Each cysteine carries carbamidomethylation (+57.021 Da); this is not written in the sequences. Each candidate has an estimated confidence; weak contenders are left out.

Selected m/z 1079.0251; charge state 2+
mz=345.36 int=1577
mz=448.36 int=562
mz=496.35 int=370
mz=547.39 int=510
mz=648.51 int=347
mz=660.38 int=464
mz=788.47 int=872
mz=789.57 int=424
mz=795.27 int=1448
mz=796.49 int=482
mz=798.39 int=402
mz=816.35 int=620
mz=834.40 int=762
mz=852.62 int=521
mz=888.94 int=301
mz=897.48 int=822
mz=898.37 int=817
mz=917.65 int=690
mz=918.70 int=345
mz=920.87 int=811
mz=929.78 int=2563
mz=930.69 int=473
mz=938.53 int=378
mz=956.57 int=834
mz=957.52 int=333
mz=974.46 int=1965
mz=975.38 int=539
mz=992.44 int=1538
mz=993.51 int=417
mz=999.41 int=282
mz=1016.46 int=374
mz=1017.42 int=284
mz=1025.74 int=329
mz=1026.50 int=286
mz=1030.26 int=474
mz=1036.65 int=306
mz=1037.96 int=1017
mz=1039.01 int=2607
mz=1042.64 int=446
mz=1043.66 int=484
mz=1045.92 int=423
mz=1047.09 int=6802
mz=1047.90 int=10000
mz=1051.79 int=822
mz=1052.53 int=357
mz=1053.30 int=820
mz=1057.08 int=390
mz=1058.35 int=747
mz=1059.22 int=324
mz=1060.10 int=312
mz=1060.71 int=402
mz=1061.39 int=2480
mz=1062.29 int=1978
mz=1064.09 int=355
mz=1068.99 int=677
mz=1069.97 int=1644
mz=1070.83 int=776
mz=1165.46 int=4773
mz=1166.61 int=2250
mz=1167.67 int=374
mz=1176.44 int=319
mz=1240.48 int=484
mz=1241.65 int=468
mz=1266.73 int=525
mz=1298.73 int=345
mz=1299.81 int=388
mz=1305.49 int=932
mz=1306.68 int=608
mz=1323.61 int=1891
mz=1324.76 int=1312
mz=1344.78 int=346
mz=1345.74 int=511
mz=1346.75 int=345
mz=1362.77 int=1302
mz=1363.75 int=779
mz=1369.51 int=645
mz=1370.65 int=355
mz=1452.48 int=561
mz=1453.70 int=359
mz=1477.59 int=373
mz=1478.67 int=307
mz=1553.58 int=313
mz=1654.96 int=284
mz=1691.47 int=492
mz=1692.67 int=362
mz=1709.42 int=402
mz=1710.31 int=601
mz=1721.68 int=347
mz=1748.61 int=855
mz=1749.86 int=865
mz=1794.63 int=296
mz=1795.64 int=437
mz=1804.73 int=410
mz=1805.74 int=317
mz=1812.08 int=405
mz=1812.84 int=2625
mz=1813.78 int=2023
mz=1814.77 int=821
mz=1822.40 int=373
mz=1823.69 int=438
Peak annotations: [(345.36, "y3 +GIR"), (547.39, "y5 +SD"), (660.38, "y6 +L"), (788.47, "y7 +K"), (917.65, "y8 +E"), (1016.46, "y9 +V"), (1362.77, "y12 +QM(ox)A"), (929.78, "y16(2+)"), (795.27, "b6"), (1240.48, "b10"), (1369.51, "b11 +E"), (1812.84, "b15"), (1344.78, "y12-H2O"), (1345.74, "y12-NH3"), (1052.53, "b8-H2O"), (1053.30, "b8-NH3"), (1069.97, "precursor-H2O(2+)"), (789.57, "y7 13C"), (918.70, "y8 13C"), (1017.42, "y9 13C"), (1241.65, "b10 13C"), (1346.75, "y12-NH3 13C"), (1363.75, "y12 13C"), (1370.65, "b11 13C"), (1813.78, "b15 13C")]
Putative IDs:
1) WLHNEDQM(ox)AVEKLSDGIR (prob. 0.99)
Formula: C92H145N27O31S
Monoisotopic mass: 2156.0321 Da
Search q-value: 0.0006
Species: Mus musculus
Residues whose order the peaks leave open: W1-L2, H3-D6, Q7-A9, S14-D15, G16-R18

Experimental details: The sample was sourced from Mus musculus. Sample details: run type: fraction series; material: bone marrow-derived macrophage conditioned medium; medium: serum-free medium; time: 24 hours culture; extract: SDS-PAGE gel slices, in-gel trypsin digest. Proteolytic enzyme: trypsin. These spectra were measured on LTQ Orbitrap. MS2 resolution: low (0.5 m/z tolerance).